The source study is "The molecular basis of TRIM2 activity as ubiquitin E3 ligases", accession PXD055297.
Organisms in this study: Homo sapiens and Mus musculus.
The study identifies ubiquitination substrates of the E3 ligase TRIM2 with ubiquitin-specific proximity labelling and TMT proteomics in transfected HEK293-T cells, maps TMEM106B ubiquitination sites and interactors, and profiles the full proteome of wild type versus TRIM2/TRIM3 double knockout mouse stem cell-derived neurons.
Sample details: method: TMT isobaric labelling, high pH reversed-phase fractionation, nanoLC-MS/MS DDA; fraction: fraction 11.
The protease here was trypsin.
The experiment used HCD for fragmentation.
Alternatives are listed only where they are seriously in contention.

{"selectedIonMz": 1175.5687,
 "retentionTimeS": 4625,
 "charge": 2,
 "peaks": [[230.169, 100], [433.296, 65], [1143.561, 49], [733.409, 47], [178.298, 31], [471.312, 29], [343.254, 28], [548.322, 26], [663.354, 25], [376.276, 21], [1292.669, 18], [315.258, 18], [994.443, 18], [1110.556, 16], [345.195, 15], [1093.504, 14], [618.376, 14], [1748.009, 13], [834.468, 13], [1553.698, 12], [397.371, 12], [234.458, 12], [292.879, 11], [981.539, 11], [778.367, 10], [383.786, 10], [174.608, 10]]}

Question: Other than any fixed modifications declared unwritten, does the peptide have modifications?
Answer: Yes, the peptide bears a TMT 6/10/11-plex tag on the N-terminus, oxidation on M8 and a TMT 6/10/11-plex tag on K16.

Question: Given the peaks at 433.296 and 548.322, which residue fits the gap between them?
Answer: Spacing 115.026 -> aspartate (D), residue mass 115.027.

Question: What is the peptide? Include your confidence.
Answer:
1. (tmt)-LQFDTFEM(ox)VSEDDDGK(tmt) | probable, 90%

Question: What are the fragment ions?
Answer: 376.276 is y1 +K(tmt), 433.296 is y2 +G, 548.322 is y3 +D, 663.354 is y4 +D, 778.367 is y5 +D, 994.443 is y7 +SE, 1093.504 is y8 +V, 343.254 is b1 +(tmt)-L, 471.312 is b2 +Q, 618.376 is b3 +F, 733.409 is b4 +D, 834.468 is b5 +T, 981.539 is b6 +F, 1110.556 is b7 +E, 1292.669 is b9-CH4SO, 315.258 is a1, 1143.561 is parent-CH4SO²⁺, 230.169 is whole tag

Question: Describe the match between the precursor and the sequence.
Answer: The error is +6.0 ppm, given a calculated m/z of 1175.5617.